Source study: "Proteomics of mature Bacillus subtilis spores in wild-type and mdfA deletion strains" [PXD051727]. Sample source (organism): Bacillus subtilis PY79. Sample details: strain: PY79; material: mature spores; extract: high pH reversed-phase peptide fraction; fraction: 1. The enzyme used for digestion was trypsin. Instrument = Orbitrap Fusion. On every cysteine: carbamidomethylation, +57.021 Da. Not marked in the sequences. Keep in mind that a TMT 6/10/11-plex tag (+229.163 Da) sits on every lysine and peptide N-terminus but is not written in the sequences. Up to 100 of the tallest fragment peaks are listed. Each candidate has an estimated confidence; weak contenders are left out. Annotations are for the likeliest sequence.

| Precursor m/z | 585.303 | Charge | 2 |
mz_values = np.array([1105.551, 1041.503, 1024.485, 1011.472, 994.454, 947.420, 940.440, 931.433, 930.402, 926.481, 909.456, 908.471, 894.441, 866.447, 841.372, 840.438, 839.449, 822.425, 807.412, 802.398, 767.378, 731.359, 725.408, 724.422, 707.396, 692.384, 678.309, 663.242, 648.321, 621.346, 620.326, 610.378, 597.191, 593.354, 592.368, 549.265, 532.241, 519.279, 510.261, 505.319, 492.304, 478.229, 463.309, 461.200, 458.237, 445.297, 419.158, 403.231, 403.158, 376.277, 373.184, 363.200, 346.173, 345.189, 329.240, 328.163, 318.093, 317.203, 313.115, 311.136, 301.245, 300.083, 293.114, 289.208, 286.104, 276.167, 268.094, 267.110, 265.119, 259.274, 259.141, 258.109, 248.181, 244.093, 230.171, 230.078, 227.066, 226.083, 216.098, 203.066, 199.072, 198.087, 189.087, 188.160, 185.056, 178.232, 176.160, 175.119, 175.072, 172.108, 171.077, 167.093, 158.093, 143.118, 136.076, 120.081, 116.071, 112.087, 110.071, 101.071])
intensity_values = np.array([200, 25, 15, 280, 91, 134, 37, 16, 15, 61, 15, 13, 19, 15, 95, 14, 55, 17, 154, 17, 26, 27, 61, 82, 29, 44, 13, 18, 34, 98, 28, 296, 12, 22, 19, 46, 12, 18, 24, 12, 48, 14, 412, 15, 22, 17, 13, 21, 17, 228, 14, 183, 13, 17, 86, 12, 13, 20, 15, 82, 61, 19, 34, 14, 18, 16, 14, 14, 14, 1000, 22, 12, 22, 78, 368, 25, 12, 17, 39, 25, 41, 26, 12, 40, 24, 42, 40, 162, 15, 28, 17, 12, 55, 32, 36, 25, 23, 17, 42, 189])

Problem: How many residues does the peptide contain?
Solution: Peptide length = 8 residues.

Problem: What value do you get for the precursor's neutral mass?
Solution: Mass (neutral) 1168.591 Da, computed as (m/z − 1.00728) × 2.

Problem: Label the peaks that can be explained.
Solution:
112.087: Imm-R-17
136.076: Imm-Y
158.093: y_1-17
175.119: y_1
230.171: whole tag
259.141: y_2-17
276.167: y_2
301.245: a_1
329.240: b_1
345.189: y_3-18
346.173: y_3-17
363.200: y_3
461.200: y_4-17
478.229: y_4
492.304: b_2
532.241: y_5-17
549.265: y_5
593.354: a_3
621.346: b_3
678.309: y_6
692.384: b_4
807.412: b_5
841.372: y_7
866.447: a_6
894.441: b_6

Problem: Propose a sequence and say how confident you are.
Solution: VYEADSTR (confidence 99%)